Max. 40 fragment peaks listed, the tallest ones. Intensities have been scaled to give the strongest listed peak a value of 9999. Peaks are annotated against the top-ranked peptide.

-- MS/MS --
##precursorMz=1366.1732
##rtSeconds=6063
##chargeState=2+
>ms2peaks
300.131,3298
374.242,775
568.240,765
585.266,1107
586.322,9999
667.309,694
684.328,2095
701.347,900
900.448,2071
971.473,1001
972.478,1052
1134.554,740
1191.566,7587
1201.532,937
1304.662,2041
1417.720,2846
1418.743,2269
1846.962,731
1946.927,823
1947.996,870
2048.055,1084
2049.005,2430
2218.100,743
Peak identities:
| m/z | ion |
|---|---|
| 300.131 | b3+ |
| 374.242 | y3+ |
| 568.240 | b6-NH3+ |
| 585.266 | b6+ |
| 586.322 | y5+ |
| 667.309 | b7-NH3+ |
| 684.328 | b7+ |
| 701.347 | y6+ |
| 900.448 | y8+ |
| 971.473 | y9+ |
| 972.478 | y9+ 13C |
| 1134.554 | y10+ |
| 1191.566 | y11+ |
| 1201.532 | b12+ |
| 1304.662 | y12+ |
| 1417.720 | y13+ |
| 2048.055 | y19+ |
| 2218.100 | y21+ |
ID: NGQVDAVTTDEAILIGYAAQDPDNLK (confident)
Formula: C117H187N31O44 | Theoretical neutral mass: 2730.3348 Da | Matched intensity: 85% | Backbone bonds with an ion: 14 of 25 | Neutral mass: 2730.332 Da | Residues the ladder does not order: N1-Q3, V4-D5, T8-A12, A19-Q20, P22-D23, N24-K26

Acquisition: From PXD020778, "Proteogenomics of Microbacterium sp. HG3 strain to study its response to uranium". Biological source: Microbacterium sp. Experimental condition: strain: HG3. The peptides result from digestion with trypsin. Instrument for these spectra: Q Exactive HF.